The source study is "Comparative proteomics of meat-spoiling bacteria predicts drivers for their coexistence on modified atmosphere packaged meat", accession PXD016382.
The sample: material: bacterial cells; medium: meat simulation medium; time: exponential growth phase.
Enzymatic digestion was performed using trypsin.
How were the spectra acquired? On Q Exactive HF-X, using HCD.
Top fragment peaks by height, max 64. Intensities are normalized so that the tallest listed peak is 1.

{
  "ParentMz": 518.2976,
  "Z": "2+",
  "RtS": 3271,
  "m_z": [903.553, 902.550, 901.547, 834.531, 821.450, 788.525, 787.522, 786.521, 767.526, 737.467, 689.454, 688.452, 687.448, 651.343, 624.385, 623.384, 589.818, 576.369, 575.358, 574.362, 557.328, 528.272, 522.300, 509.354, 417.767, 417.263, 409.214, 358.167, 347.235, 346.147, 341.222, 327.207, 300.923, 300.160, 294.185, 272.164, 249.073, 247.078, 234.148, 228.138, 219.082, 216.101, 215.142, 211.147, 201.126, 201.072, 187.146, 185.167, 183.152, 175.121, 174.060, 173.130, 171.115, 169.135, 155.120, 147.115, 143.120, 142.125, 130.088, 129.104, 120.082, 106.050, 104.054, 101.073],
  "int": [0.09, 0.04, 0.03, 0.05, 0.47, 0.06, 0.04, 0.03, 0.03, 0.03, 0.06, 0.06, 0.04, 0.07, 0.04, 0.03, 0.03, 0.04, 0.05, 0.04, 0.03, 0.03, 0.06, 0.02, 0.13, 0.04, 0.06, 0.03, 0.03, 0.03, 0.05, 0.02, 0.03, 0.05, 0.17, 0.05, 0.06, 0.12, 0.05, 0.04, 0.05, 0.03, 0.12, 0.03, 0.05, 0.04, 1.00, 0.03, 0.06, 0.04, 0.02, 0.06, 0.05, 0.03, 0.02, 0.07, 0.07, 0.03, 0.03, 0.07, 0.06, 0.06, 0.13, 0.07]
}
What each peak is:
| m/z | ion |
|---|---|
| 187.146 | a2 |
| 821.450 | y7 |
| 294.185 | y2 |
| 215.142 | b2 |
| 651.343 | y5 |
| 129.104 | y1-H2O |
| 147.115 | y1 |
| 143.120 | internal-IG-CO |
| 409.214 | y3 |
| 120.082 | imm(F) |
| 522.300 | y4 |
| 171.115 | internal-IG |
| 300.160 | internal-GIE |
| 272.164 | b3 |
| 130.088 | y1-NH3 |
| 358.167 | internal-ELD |
Suggested sequence: TIGIELDFK
Match probability: 0.99
Alternatives: none
Error: +15.3 ppm; Bonds covered: 7 of 8; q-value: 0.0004; Observed mass: 1034.581 Da; Residues the ladder does not order: T1-I2
Likely co-fragmented peptide: MDVINLISK (2+, m/z 516.80): y2 234.148, b2 247.078, b3 346.147, y3 347.235, y5 574.362, y6 687.448, y7 786.521, y8 901.547